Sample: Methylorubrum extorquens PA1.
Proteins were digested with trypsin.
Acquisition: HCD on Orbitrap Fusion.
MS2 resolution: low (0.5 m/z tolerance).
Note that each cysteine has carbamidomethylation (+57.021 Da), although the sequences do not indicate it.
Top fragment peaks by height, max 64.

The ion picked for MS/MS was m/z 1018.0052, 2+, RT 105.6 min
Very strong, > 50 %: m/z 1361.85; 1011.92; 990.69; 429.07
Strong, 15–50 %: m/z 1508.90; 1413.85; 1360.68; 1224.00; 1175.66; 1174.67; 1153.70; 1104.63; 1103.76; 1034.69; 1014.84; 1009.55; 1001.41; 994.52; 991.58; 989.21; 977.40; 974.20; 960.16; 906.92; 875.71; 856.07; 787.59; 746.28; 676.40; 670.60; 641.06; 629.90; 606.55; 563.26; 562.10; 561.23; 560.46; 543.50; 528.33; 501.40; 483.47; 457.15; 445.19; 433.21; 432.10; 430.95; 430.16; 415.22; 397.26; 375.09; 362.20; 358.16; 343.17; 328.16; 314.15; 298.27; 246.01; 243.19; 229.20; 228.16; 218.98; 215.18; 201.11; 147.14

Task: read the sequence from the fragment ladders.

The precursor is at m/z 1018.0052, its charge is 2+, and its neutral mass is 2033.996 Da.

y-ion series, C-terminus onward, starting at 19.018 (water plus a proton):
y1 147.14: +128.12 = K/Q
y2 246.01: +98.87 = V
y3 432.10: +186.09 = W
y4 560.46: +128.36 = K/Q
y? 746.28: +185.82 = a gap consistent with W, or A + D, or E + G, or S + V
y? 875.71: +129.43 = E
y? 990.69: +114.98 = D
y? 1103.76: +113.07 = L/I
y? 1174.67: +70.91 = A
y? 1360.68: +186.01 = a gap consistent with W, or A + D, or E + G, or S + V
End of the y ladder to MH+: 674.32 = a gap of unknown composition

The b series goes from the N-terminus, and its starting value is a proton (1.007):
b2 215.18: +214.17 = a gap consistent with D + V, or L/I + T
b3 328.16: +112.98 = L/I
b4 457.15: +128.99 = E
b5 528.33: +71.18 = A

Given the precursor mass, the b ion at 528.33 and the y ion at 1360.68 break bonds that are 147.00 apart: F

These steps get as far as [214.17]LEAF[186.01]ALDE[185.82](K/Q)WV(K/Q), leaving the gaps open. I and L are not distinguished.

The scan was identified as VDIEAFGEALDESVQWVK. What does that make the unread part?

214.17 Da is VD, whose residues add up to 214.095.
186.01 Da is GE, whose residues add up to 186.064.
185.82 Da is SV, whose residues add up to 186.100.
Total: 2033.995 Da calculated, 2033.996 Da from the precursor.

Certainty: firm, 99%
Fragment annotation: 990.69 is y8 | 228.16 is y2-18 | 991.58 is y8 M+1 | 1174.67 is y10 | 147.14 is y1 | 560.46 is y4 | 875.71 is y7 | 457.15 is b4 | 215.18 is b2 | 415.22 is y3-17 | 543.50 is y9-18^2+ or y4-17 | 1360.68 is y12 | 746.28 is y6 | 528.33 is b5 | 328.16 is b3 | 1103.76 is y9 | 432.10 is y3 | 246.01 is y2 | 1104.63 is y9 M+1